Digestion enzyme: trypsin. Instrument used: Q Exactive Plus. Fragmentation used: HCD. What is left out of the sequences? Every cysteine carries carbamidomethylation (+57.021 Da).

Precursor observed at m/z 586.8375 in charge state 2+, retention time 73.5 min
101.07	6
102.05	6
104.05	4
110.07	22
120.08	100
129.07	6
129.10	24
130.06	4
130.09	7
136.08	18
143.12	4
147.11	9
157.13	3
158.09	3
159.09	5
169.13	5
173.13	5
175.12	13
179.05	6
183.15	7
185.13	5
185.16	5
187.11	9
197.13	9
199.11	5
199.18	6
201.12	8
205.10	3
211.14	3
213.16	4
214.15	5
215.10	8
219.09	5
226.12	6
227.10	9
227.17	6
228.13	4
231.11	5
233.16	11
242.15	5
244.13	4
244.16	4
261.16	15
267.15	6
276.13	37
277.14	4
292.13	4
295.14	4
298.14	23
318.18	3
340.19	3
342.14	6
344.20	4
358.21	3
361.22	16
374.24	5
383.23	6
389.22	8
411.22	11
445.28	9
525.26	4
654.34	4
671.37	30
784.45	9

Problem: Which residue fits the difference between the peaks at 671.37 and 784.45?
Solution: Taking the difference yields 113.08, in agreement with leucine or isoleucine (L/I), residue mass 113.08.

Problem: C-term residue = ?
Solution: Lysine [K].

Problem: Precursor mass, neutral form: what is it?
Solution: Multiplying (m/z − 1.00728) by 2 gives a neutral mass of 1171.660 Da.

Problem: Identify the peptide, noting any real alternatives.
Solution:
1) AGFIIPEALNK [99%]

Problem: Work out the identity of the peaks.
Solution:
| m/z | ion |
|---|---|
| 147.11 | y(1) |
| 261.16 | y(2) |
| 374.24 | y(3) |
| 445.28 | y(4) |
| 671.37 | y(6) |
| 784.45 | y(7) |
| 129.07 | b(2) |
| 276.13 | b(3) |
| 389.22 | b(4) |
| 129.10 | y(1)-H2O |
| 130.09 | y(1)-NH3 |
| 244.13 | y(2)-NH3 |
| 654.34 | y(6)-NH3 |
| 101.07 | a(2) |
| 361.22 | a(4) |
| 157.13 | internal AL-CO |
| 183.15 | internal IP-CO |
| 185.13 | internal AL |
| 199.11 | internal PE-CO |
| 199.18 | internal II-CO |
| 205.10 | internal GF |
| 211.14 | internal IP |
| 227.10 | internal PE |
| 227.17 | internal II |
| 228.13 | internal LN |
| 298.14 | internal PEA |
| 318.18 | internal GFI |
| 340.19 | internal IPE |
| 411.22 | internal IPEA |
| 525.26 | internal PEALN |
| 102.05 | immonium E |
| 120.08 | immonium F |